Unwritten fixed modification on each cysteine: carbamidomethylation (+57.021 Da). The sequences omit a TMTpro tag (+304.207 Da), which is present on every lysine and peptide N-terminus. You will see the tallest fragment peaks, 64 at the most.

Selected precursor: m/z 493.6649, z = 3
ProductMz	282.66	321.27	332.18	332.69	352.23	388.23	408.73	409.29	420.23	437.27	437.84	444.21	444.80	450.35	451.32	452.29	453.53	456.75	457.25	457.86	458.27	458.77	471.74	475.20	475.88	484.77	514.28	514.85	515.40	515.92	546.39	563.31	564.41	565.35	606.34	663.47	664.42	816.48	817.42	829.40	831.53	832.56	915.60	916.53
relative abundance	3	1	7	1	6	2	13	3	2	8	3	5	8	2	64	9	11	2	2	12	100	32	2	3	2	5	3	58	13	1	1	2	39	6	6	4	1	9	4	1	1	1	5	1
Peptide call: TSLPLVLK
Confidence: secure, 99%
Mods: only the fixed ones; Monoisotopic mass: 1477.9729 Da; Mass error: -0.0 ppm; Share of listed intensity explained: 74%; Protein match: L-lactate dehydrogenase (KY5_6713, A0A291QJ43)
Fragment annotation:
mz,ion
282.66,y2(2+)
332.18,y3(2+)
352.23,b4(2+)
408.73,b5(2+)
437.27,y5(2+)
451.32,y1
452.29,y1 13C
458.27,b6(2+)
475.20,b2-H2O
514.85,b7(2+)
564.41,y2
565.35,y2 13C
606.34,b3
663.47,y3
664.42,y3 13C
816.48,b5
817.42,b5 13C
915.60,b6
916.53,b6 13C

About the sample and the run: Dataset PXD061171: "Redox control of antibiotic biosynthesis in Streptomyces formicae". Organism of origin: Streptomyces formicae. Biomass from SFM agar (5 days, cellophane) lysed in SDS, chloroform/methanol precipitation, trypsin digestion in SDC, TMT16plex labelling, pooled, high-pH reversed-phase fractionation, LC-MS/MS on Orbitrap Eclipse. Conditions of this sample: material: whole-cell biomass; medium: SFM agar; time: 5 days growth. The digestion used trypsin. Which instrument and fragmentation? Orbitrap Eclipse and CID. Fragment m/z values are accurate only to about 0.5.